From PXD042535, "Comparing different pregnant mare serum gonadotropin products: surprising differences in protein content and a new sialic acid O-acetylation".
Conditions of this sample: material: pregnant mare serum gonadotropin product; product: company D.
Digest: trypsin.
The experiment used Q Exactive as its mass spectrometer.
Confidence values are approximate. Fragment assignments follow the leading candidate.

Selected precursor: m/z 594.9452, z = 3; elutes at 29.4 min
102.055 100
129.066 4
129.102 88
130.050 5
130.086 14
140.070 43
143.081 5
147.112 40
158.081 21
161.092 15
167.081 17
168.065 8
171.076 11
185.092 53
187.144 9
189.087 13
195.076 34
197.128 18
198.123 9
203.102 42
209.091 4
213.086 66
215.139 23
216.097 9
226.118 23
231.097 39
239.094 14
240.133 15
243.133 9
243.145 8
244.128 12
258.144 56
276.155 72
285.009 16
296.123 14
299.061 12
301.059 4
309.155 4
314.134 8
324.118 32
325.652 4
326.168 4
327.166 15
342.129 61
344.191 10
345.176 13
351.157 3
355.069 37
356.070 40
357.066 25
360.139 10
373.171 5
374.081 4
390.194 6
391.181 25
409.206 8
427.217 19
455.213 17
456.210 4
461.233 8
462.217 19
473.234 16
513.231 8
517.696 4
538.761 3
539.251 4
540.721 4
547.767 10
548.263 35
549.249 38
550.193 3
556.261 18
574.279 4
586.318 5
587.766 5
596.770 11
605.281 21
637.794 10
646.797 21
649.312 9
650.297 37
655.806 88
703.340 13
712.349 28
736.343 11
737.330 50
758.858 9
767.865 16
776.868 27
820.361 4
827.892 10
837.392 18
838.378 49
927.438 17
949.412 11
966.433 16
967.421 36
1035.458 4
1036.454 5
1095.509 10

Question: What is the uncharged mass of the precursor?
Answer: It is 1781.814 Da, since (m/z − 1.00728) × 3 gives that value.

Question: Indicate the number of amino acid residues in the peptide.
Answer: A total of 16 residues.

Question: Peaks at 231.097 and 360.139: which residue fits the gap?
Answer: It works out to 129.042, which fits glutamate (E) (residue mass 129.043).

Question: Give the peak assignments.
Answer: 147.112 -> y(1) +K, 276.155 -> y(2) +E, 391.181 -> y(3) +N[Deamidated], 462.217 -> y(4) +A, 549.249 -> y(5) +S, 650.297 -> y(6) +T, 325.652 -> y(6)²⁺, 737.330 -> y(7) +S, 838.378 -> y(8) +T, 967.421 -> y(9) +E, 1095.509 -> y(10) +K, 548.263 -> y(10)²⁺, 605.281 -> y(11)²⁺ +N, 655.806 -> y(12)²⁺ +T, 712.349 -> y(13)²⁺ +I, 776.868 -> y(14)²⁺ +E, 231.097 -> b(2) +ET, 360.139 -> b(3) +E, 129.102 -> y(1)-H2O, 130.086 -> y(1)-NH3, 258.144 -> y(2)-H2O, 373.171 -> y(3)-H2O, 820.361 -> y(8)-H2O, 949.412 -> y(9)-H2O, 539.251 -> y(10)-H2O²⁺, 596.770 -> y(11)-NH3²⁺, 646.797 -> y(12)-H2O²⁺, 703.340 -> y(13)-H2O²⁺, 767.865 -> y(14)-H2O²⁺, 213.086 -> b(2)-H2O, 342.129 -> b(3)-H2O, 455.213 -> b(4)-H2O, 556.261 -> b(5)-H2O, 927.438 -> b(8)-H2O, 102.055 -> a(1), 203.102 -> a(2), 161.092 -> TS-CO internal, 171.076 -> TS-H2O internal, 187.144 -> IT-CO internal, 189.087 -> TS internal, 197.128 -> IT-H2O internal, 215.139 -> IT internal, 216.097 -> TN internal, 243.133 -> EI internal, 243.145 -> NK internal, 344.191 -> TNK internal, 473.234 -> TNKE internal

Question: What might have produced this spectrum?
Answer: ETEITNKETSTSAN[Deamidated]EK [confident, 98%]

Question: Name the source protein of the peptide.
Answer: Uncharacterized protein (A0A9L0SX36), residues 155 to 170 (shared; other genes: 3).